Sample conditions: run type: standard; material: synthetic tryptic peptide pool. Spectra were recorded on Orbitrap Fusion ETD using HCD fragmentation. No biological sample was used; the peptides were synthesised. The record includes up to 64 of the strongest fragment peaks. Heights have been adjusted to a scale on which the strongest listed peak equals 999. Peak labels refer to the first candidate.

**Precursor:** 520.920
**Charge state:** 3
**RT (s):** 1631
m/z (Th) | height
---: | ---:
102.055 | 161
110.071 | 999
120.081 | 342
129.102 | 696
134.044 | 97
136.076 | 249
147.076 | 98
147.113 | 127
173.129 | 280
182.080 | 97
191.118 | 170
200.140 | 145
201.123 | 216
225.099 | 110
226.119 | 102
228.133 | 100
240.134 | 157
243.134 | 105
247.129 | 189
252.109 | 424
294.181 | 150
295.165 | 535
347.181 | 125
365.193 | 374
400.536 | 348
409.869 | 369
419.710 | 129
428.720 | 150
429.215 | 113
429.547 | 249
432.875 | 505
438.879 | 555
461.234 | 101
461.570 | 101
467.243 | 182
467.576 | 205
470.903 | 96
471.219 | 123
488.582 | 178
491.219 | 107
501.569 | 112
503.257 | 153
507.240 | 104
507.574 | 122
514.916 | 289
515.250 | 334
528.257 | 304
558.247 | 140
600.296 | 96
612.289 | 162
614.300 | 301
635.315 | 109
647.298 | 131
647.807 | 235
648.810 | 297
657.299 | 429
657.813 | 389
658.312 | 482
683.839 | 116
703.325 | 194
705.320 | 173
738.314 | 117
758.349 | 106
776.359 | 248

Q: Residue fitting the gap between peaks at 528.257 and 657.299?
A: The gap equals 129.042 and corresponds to glutamate (E), which has a residue mass of 129.043.

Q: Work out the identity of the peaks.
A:
134.044: y1
247.129: y2
471.219: y4
558.247: y5
705.320: y6
776.359: y7
252.109: b2
365.193: b3
528.257: b4
657.299: b5
428.720: b7^2
614.300: b10^2
657.813: b11^2
758.349: y7-18
347.181: b3-18
419.710: b7-18^2
648.810: b11-18^2
514.916: precursor-18^3
515.250: precursor-17^3
173.129: SL-28 internal
200.140: KA internal
201.123: SL internal
225.099: SH internal
228.133: NI internal
102.055: Imm-E
110.071: Imm-H
120.081: Imm-F
136.076: Imm-Y
429.215: b7^2 iso1
658.312: b11^2 iso1

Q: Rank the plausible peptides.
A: HNIYEKAFSHSLD
Estimated confidence: 99%

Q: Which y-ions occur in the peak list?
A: y1, y2, y4, y5, y6 and y7.